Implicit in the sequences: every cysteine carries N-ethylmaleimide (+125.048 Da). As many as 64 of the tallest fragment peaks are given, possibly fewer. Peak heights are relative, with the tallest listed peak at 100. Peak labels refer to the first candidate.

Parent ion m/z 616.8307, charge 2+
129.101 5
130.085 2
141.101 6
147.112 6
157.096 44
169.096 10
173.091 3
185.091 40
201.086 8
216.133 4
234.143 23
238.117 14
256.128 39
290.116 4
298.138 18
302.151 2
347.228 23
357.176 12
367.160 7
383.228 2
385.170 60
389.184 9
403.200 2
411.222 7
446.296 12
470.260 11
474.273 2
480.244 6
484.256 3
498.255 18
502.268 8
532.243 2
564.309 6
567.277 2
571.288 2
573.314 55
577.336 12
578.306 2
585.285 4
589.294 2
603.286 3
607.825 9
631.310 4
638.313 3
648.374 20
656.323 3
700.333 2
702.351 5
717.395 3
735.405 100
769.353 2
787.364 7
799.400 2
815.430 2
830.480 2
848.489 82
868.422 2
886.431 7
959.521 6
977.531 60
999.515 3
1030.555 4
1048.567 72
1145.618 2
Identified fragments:
ion	m/z
y7	735.405
y8	848.489
y10	1048.567
b4	385.170
y9	977.531
y11²⁺	573.314
a2	157.096
b2	185.091
b3	256.128
y2	234.143
y3	347.228
y6	648.374
b5	498.255
int PAE	298.138
b3-H2O	238.117
y5	577.336
a4	357.176
y4	446.296
a5	470.260
int PA	169.096
int SAMV	389.184
prec-H2O²⁺	607.825
int AE	201.086
b9	886.431
b4-H2O	367.160
b8	787.364
int PAEI	411.222
y1	147.112
y9-H2O	959.521
y11-H2O²⁺	564.309
int PA-CO	141.101
b5-H2O	480.244
y1-H2O	129.101
int SAM	290.116
b6	585.285
y2-H2O	216.133
y10-H2O	1030.555
b7-H2O	638.313
int AE-CO	173.091
b7	656.323
y7-H2O	717.395
b10	999.515
y1-NH3	130.085
b6-H2O	567.277
b9-H2O	868.422
y8-H2O	830.480
b8-H2O	769.353
int ISAM	403.200
y11	1145.618
int AMV	302.151
Putative peptide: SPAEISAMVLSK
ID confidence: 0.99
Formula: C53H93N13O18S
Calculated mass: 1231.6482 Da
Error: -1.1 ppm
Intensity explained: 95%
Bond coverage: 11 of 11
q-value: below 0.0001
Neutral mass: 1231.647 Da
Peptide ends: one end was not made by the enzyme

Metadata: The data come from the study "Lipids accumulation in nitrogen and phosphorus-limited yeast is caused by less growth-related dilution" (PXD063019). Organisms in this study: Yarrowia lipolytica and Rhodotorula toruloides. For digestion, trypsin was used. MS2 fragmentation method: HCD.